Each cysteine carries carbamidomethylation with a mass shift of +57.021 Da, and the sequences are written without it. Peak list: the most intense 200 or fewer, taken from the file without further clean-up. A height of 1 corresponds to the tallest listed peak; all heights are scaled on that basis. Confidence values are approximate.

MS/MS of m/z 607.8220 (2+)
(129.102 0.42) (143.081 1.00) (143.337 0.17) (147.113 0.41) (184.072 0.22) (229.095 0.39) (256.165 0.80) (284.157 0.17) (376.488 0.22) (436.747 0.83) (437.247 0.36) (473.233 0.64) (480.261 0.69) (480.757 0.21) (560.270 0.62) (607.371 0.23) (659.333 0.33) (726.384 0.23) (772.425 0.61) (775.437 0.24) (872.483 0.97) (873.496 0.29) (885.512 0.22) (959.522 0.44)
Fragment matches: 147.113 y1, 473.233 y4, 560.270 y5, 659.333 y6, 772.425 y7, 885.512 y8, 229.095 b2, 129.102 y1-H2O
Ranked matches: {"NNTLLVSPNDK": "near certain, 99%"}
PTMs: none
Formula: C51H87N15O19
Mass error: -0.7 ppm
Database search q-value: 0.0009
Order taken from the database: P8-D10

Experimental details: Sample details: organism: Plasmodium falciparum. Proteolysis: trypsin. The peptide ions were fragmented by HCD.